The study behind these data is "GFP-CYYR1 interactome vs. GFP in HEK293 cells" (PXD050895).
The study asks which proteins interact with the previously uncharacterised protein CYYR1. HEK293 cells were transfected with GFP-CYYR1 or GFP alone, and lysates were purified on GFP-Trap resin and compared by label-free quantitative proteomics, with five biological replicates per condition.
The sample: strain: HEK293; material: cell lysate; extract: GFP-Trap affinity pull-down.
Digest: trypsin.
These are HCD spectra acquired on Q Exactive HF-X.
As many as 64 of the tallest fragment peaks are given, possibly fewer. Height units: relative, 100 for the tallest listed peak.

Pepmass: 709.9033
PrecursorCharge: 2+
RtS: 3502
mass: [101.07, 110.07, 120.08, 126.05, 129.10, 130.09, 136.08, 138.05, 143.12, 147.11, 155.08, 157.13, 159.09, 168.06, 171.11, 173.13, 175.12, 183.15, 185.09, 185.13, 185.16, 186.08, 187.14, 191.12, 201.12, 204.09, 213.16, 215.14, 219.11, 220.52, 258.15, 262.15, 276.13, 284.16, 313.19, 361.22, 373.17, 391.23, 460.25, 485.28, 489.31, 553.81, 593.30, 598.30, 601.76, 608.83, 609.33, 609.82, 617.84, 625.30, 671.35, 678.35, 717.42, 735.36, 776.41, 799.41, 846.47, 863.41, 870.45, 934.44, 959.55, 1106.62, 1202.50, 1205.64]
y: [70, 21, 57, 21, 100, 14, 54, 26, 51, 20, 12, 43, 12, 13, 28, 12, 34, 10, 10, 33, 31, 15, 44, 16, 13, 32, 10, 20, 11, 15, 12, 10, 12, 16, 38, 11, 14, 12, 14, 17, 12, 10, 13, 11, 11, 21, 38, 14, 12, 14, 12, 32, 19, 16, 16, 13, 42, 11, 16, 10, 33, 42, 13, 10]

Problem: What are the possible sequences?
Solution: ALQFLEEVKVSR
Assignment confidence: very strong
Lower-ranked matches: none in contention

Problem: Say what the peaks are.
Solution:
175.12 y1
262.15 y2
361.22 y3
489.31 y4
717.42 y6
846.47 y7
959.55 y8
1106.62 y9
553.81 y9^2+
617.84 y10^2+
185.13 b2
313.19 b3
460.25 b4
608.83 y10-H2O^2+
609.33 y10-NH3^2+
157.13 a2
101.07 immonium Q
120.08 immonium F
Another precursor seems to contribute: GISDLAQHYLM[+15.9949]R, 2+, precursor 710.36. Ions: b2 171.11, b4 373.17, y4 598.30, y5 735.36, y6 863.41